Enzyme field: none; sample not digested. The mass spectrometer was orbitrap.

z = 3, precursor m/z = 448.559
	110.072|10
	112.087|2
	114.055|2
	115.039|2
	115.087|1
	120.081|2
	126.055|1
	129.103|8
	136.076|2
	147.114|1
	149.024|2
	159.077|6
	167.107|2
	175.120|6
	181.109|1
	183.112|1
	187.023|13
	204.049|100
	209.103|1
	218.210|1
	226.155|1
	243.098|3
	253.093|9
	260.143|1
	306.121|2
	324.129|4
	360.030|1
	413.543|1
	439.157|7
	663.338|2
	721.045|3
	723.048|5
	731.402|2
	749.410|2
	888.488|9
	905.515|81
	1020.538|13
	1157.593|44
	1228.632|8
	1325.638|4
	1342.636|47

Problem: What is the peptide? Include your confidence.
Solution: DAHDPKYWRR
Confidence in the match: very high, 99%

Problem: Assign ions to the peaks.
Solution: 110.072 Imm-H, 112.087 Imm-R-NH3, 136.076 Imm-Y, 159.077 a2, 175.120 y1, 181.109 int(AH-CO), 209.103 int(AH), 226.155 int(PK), 253.093 int(HD), 306.121 b3-H2O, 324.129 b3, 439.157 b4, 663.338 y4-NH3, 731.402 int(PKYWR), 888.488 y6-NH3, 905.515 y6, 1020.538 y7, 1157.593 y8, 1228.632 y9

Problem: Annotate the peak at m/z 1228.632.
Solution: The signal at m/z 1228.632 corresponds to y9, namely the last 9 residues (AHDPKYWRR), charge 1+.

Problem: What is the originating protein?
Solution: Histone-lysine N-methyltransferase 2B (KMT2B, Q9UMN6), residues 1509 to 1518.